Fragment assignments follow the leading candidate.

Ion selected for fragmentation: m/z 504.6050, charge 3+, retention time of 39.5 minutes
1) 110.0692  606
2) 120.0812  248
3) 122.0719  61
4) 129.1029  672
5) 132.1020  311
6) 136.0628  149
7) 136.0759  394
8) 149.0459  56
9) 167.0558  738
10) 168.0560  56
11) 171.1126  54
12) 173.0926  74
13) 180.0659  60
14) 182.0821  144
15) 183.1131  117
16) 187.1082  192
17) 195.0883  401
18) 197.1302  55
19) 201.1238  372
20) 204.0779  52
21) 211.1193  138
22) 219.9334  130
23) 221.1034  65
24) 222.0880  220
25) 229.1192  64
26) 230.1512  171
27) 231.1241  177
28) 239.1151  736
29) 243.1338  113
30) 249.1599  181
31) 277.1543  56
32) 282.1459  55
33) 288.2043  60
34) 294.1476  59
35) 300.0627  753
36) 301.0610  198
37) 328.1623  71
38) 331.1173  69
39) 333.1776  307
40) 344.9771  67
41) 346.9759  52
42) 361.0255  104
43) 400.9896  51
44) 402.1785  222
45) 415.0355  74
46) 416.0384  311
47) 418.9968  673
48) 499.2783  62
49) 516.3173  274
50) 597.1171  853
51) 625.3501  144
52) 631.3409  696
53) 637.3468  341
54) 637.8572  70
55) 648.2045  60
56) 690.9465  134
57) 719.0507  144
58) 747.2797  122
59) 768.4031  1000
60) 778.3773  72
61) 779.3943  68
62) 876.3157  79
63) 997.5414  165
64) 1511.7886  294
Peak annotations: y1+ (132.1020), y2+ (288.2043), y4+ (516.3173), y5+ (631.3409), y6+ (768.4031), y8+ (997.5414), y8++ (499.2783), y10++ (637.3468), b2+ (239.1151), b3+ (402.1785), b2-H2O+ (221.1034), a2+ (211.1193), H immonium (110.0692), Y immonium (136.0759)
Assignment: THYLTKHDVERL [99%]
Modified residues: none
Chemical formula: C67H106N20O20
Theoretical neutral mass: 1510.7892 Da
Precursor error: +2.6 ppm
Share of listed intensity explained: 35%
Cleavages seen: 8 of 11
Stretches of unproven order: T1-H2, T5-K6, V9-E10

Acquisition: The sample under study is from Homo sapiens. Experimental condition: extract: MHC class I immunoprecipitated peptides. The spectra come from peptides that were not subjected to protease digestion. Analysis was carried out on orbitrap.